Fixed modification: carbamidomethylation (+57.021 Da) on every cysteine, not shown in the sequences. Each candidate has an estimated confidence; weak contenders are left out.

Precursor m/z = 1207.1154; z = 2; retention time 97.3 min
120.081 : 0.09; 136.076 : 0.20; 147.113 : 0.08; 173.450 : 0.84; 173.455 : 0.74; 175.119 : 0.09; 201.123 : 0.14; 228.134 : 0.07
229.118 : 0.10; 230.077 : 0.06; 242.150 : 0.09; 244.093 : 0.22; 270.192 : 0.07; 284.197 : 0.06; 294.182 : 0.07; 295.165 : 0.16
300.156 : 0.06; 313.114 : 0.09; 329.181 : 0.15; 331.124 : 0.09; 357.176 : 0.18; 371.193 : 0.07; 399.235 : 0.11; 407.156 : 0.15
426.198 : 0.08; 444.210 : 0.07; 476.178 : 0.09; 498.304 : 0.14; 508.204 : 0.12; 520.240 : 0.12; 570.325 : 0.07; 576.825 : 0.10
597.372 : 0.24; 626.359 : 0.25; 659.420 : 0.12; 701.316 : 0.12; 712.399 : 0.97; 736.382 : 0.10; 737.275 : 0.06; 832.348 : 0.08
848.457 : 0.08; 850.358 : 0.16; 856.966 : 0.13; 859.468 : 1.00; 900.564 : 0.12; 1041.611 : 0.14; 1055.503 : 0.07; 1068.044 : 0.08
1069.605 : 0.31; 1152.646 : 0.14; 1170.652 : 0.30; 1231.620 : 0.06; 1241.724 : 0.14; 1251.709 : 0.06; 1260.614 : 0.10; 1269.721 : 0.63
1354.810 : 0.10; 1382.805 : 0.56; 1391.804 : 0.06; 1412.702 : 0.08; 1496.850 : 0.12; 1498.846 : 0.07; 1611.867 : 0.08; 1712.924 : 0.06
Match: RLEVVDFPLTVINDTYGADLY - secure, 99%
Mods: none | Molecular formula: C111H169N25O35 | Neutral mass: 2412.216 Da | Specificity: one end was not made by the enzyme | Stretches of unproven order: R1-L2, P8-L9, Y16-D19, L20-Y21
Ions assigned:
  120.081 imm(F)
  136.076 imm(Y)
  201.123 int TV
  228.134 int IN
  229.118 int EV
  230.077 int ND
  244.093 int GAD
  270.192 b2
  295.165 y2
  300.156 int ADL
  313.114 int NDT-H2O
  331.124 int NDT
  357.176 int GADL
  399.235 b3
  407.156 int YGAD
  444.210 int INDT
  498.304 b4
  520.240 y5-H2O
  576.825 b10-H2O(2+)
  597.372 b5
  626.359 b11-H2O(2+)
  701.316 y6
  712.399 b6
  848.457 b15-NH3(2+)
  856.966 b15(2+)
  859.468 b7
  1041.611 a9
  1069.605 b9
  1152.646 b10-H2O
  1170.652 b10
  1241.724 a11
  1251.709 b11-H2O
  1269.721 b11
  1354.810 a12
  1382.805 b12
  1496.850 b13
  1611.867 b14
  1712.924 b15

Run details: The study covers Sulfurospirillum multivorans and Sulfurospirillum cavolei NBRC 109482. Experimental condition: material: cells; extract: crude extract, short SDS gel cleanup. The digestion used trypsin. Instrument: Orbitrap Fusion (fragmentation by HCD).